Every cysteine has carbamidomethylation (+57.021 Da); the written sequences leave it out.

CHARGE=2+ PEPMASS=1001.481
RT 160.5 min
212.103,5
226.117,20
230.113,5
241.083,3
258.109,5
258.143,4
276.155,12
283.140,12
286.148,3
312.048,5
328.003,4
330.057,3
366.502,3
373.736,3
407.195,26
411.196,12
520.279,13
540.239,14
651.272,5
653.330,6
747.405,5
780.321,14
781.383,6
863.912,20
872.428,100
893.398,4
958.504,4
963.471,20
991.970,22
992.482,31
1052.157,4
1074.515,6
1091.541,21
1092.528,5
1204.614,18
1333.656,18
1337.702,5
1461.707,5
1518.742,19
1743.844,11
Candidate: QEPQGQEIQSENLIMEK isolated at M+1 (probable, 85%)
Molecular formula: C83H137N23O32S
Theoretical neutral mass: 1999.9521 Da
Explained intensity: 89%
Cleavages seen: 11 of 16
Precursor neutral mass: 2000.947 Da (M+1 peak)
Annotation: 226.117 -> internal PQ | 230.113 -> a2 | 241.083 -> b2-NH3 | 258.109 -> b2 | 258.143 -> y2-H2O | 276.155 -> y2 | 283.140 -> internal PQG | 407.195 -> y3 | 411.196 -> internal PQGQ | 520.279 -> y4 | 540.239 -> b5 | 651.272 -> b6-NH3 | 747.405 -> y6 | 780.321 -> b7-NH3 | 863.912 -> y15-NH3^2 | 872.428 -> y15^2 | 893.398 -> b8-NH3 | 963.471 -> y8 | 991.970 -> precursor-H2O^2 | 992.482 -> precursor-NH3^2 | 1074.515 -> y9-NH3 | 1091.541 -> y9 | 1204.614 -> y10 | 1333.656 -> y11 | 1461.707 -> y12 | 1518.742 -> y13 | 1743.844 -> y15

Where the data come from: The sample originates from Homo sapiens. The protease used was trypsin. The data were collected using HCD fragmentation.